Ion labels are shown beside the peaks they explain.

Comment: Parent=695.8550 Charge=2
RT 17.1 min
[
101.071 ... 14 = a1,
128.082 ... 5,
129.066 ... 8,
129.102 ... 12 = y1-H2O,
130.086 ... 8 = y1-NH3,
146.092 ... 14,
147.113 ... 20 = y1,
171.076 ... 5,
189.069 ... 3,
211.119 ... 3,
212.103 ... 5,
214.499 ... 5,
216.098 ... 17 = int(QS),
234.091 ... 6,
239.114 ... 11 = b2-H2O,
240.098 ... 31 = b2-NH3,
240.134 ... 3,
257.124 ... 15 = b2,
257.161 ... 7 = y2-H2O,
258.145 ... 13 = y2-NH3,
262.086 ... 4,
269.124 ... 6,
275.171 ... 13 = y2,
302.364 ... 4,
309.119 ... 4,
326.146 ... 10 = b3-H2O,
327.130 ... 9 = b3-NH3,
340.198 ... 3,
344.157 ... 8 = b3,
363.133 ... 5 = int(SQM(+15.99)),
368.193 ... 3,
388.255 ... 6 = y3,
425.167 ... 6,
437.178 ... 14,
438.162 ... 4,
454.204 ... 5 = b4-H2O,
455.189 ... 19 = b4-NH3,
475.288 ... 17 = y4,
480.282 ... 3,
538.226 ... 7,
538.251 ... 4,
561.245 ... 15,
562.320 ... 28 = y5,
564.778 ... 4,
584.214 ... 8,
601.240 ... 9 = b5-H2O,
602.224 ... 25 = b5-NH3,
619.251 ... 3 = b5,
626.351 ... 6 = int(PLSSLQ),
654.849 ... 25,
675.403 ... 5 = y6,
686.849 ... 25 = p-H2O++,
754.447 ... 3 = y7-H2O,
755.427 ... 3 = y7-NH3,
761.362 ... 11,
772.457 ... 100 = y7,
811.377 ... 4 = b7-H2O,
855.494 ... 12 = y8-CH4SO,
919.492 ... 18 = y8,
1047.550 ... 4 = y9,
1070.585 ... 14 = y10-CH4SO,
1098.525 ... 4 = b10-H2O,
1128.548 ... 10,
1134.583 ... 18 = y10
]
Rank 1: QQSQM(+15.99)PLSSLQK
Conf.: 99%
Molecular formula: C57H99N17O21S
Precursor mass error: +2.3 ppm
Order not fixed by the main ion series: none

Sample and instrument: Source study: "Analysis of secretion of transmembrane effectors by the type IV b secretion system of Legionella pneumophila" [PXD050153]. Biological source: Legionella pneumophila. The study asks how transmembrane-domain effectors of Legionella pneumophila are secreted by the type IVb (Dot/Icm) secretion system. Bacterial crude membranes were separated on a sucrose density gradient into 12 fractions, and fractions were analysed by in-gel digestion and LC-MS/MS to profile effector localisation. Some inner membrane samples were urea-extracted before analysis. Sucrose gradient membrane fractionation into 12 fractions, optional 8 M urea extraction, SDS-PAGE, in-gel trypsin/chymotrypsin digestion; Easy-nLC 1200 reversed phase 57 or 87 min gradient, Q Exactive HF data-dependent HCD. Proteolysis: trypsin. Peptides were fragmented with HCD.